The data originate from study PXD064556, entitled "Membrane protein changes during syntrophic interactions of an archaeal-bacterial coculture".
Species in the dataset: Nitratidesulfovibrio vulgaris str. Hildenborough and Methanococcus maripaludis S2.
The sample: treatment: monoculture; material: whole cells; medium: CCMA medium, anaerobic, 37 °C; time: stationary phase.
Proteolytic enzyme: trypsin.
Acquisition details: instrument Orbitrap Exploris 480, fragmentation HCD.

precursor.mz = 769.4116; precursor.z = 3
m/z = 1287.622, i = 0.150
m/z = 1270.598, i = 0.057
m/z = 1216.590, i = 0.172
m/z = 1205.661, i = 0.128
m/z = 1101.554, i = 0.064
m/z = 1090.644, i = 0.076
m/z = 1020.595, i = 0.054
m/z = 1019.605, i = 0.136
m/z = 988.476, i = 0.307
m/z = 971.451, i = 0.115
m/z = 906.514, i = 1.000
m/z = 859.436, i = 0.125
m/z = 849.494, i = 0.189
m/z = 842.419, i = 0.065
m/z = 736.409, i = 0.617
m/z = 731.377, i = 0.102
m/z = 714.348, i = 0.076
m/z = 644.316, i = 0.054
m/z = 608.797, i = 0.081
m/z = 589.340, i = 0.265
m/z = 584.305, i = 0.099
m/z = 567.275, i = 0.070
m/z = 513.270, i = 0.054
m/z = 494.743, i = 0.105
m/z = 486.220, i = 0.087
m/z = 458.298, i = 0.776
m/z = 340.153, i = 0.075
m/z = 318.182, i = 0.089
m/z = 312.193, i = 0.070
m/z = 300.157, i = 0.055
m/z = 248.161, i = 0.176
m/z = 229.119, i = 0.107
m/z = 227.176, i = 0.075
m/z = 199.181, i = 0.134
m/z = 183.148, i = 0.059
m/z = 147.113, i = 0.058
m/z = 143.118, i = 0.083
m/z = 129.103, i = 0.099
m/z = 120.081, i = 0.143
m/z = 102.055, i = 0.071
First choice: LIGNDAFQEIDALGIFMPITK, 99%
Chemical formula: C106H168N24O31S | Calculated monoisotopic mass: 2305.2028 Da | Bond coverage: 16 of 20 | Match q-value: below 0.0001 | From protein: Acetolactate synthase (ilvB, Q6LZH8) | Location: 103-123 | Neutral mass: 2305.213 Da
Explained peaks: immonium E (102.06), immonium F (120.08), y1-H2O+ (129.10), y1+ (147.11), a2+ (199.18), b2+ (227.18), int. ID (229.12), y2+ (248.16), int. IDA (300.16), int. PIT (312.19), int. GIF (318.18), y4+ (458.30), int. QEID (486.22), b5+ (513.27), b6-NH3+ (567.28), b6+ (584.31), y5+ (589.34), b7-NH3+ (714.35), b7+ (731.38), y6+ (736.41), y7+ (849.49), b8+ (859.44), y8+ (906.51), b9-NH3+ (971.45), b9+ (988.48), y9+ (1019.61), y10+ (1090.64), b10+ (1101.55), y11+ (1205.66), b11+ (1216.59), b12-NH3+ (1270.60), b12+ (1287.62)